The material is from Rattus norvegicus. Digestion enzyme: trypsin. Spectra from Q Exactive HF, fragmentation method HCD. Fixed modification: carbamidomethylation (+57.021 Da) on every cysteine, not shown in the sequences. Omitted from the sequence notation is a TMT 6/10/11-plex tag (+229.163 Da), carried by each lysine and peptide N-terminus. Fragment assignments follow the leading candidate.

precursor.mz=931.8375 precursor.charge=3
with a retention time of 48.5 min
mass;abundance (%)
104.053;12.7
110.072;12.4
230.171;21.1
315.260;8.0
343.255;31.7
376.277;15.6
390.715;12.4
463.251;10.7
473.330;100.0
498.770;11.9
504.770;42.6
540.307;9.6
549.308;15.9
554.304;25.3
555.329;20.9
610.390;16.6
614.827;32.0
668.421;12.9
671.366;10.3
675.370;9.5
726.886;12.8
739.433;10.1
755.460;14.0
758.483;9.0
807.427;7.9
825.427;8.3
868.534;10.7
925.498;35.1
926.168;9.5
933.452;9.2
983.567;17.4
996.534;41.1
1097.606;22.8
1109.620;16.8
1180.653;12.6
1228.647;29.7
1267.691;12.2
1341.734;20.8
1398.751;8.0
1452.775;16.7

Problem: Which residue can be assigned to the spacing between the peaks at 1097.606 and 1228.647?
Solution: Observed 131.041, residue mass 131.040, matched to methionine (M).

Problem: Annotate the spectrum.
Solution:
Imm-M: 104.053
Imm-H: 110.072
intact tag: 230.171
a1: 315.260
b1: 343.255
y1: 376.277
y6++: 463.251
y2: 473.330
y7++: 498.770
y3: 610.390
b4: 668.421
y12++: 726.886
y4: 739.433
b6: 868.534
y6: 925.498
p-NH3+++: 926.168
b7: 983.567
y7: 996.534
b8: 1097.606
y8: 1109.620
y9: 1180.653
b9: 1228.647
y10: 1267.691
b10: 1341.734
b11: 1398.751
y12: 1452.775

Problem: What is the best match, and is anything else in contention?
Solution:
#1 LPDLSLDNMIGQSAIAGEEHPK (prob. 0.99)